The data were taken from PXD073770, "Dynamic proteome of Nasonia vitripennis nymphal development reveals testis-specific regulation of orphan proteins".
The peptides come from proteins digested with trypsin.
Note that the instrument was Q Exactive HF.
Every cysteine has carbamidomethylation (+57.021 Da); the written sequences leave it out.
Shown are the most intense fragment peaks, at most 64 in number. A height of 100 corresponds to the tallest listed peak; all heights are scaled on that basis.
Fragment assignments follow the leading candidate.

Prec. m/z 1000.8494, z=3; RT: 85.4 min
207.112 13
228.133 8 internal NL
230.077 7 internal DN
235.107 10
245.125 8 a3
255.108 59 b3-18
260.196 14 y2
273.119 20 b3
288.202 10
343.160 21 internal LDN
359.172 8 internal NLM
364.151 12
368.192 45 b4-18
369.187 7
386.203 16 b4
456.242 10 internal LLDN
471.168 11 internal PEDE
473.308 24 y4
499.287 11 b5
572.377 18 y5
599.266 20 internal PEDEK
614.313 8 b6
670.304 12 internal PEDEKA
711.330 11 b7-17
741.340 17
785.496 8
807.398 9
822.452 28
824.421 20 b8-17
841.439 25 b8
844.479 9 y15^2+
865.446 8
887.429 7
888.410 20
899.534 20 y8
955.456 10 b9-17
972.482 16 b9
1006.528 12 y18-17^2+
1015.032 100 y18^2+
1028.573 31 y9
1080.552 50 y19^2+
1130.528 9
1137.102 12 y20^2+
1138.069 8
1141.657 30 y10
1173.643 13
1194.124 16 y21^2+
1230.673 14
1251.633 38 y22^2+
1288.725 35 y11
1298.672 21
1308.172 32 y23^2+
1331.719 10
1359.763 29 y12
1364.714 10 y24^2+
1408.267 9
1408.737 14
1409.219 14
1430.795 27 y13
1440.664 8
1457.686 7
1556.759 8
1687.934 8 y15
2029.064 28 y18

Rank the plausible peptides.
NASLLDNLMPEDEKAAFLENNVVNVLK 99%

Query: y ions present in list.
y2, y4, y5, y8, y9, y10, y11, y12, y13, y15, y18, y19, y20, y21, y22, y23 and y24.

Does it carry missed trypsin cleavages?
Cleavage was missed after K14, for a total of 1.

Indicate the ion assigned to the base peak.
Peak at m/z 1015.032, assigned y18^2+: the last 18 residues (PEDEKAAFLENNVVNVLK), charge 2+.